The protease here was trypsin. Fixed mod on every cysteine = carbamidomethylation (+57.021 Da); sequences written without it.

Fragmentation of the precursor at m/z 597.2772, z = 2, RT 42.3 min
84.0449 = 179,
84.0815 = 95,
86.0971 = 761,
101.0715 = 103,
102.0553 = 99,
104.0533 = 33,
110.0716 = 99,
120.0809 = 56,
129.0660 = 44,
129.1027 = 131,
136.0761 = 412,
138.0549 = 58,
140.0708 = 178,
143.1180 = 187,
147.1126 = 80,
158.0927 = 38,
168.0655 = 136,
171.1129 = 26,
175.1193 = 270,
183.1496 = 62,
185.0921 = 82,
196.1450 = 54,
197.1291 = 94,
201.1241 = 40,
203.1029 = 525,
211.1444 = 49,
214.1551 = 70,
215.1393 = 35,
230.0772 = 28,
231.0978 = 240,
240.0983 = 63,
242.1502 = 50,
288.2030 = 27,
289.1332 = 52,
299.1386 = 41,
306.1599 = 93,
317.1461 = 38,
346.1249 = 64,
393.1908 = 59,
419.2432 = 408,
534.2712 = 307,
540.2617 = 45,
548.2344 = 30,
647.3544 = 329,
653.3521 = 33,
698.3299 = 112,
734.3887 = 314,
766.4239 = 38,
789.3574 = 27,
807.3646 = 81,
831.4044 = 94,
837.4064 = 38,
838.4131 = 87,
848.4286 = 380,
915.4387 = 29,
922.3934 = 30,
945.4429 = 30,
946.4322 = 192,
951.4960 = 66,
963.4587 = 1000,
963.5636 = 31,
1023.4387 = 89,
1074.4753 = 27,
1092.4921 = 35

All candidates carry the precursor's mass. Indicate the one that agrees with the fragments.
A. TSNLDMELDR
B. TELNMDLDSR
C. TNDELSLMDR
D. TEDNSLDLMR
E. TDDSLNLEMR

D
Matched b and y fragment ions: 2 for A, 4 for B, 4 for C, 11 for D and 3 for E.

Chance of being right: 0.99
Peak labels:
84.0449 imm(E-H2O)
86.0971 imm(L/I)
102.0553 imm(E)
104.0533 imm(M)
158.0927 y1-NH3+
175.1193 y1+
201.1241 internal-SL
203.1029 a2+
230.0772 internal-DN
231.0978 b2+
289.1332 y2-NH3+
306.1599 y2+
346.1249 b3+
419.2432 y3+
534.2712 y4+
647.3544 y5+
734.3887 y6+
831.4044 y7-NH3+
848.4286 y7+
945.4429 y8-H2O+
946.4322 y8-NH3+
963.4587 y8+
1092.4921 y9+